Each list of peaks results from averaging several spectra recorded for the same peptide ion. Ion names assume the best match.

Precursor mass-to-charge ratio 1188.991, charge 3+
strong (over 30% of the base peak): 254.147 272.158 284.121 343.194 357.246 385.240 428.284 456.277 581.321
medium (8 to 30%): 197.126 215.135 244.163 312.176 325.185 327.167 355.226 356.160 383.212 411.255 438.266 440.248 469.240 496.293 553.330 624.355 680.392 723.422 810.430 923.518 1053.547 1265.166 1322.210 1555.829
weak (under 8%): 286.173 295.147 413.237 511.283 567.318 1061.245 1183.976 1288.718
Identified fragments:
y2+ 312.176
y3+ 383.212
y4+ 496.293
y6+ 723.422
y23++ 1265.166
b2+ 215.135
b3+ 272.158
b4+ 385.240
b5+ 456.277
b6+ 553.330
b7+ 624.355
b9+ 810.430
b10+ 923.518
y2-NH3+ 295.147
b2-H2O+ 197.126
b3-H2O+ 254.147
b5-H2O+ 438.266
a3+ 244.163
a4+ 357.246
a5+ 428.284
internal PAD 284.121
internal TGLA 343.194
internal DAIL 413.237
internal PADAIL 581.321
Top candidate: LTGLAPADAILVASSILHMLNLANLAEEVQIAHR - 0.90
Molecular formula: C158H266N44O47S
Intensity explained: 79%
Cleavages seen: 13 of 33
Stretches of unproven order: L1-T2, D8-A9, V12-E28, V29-Q30, H33-R34

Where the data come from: Species: Zea mays. Fragmented using CID.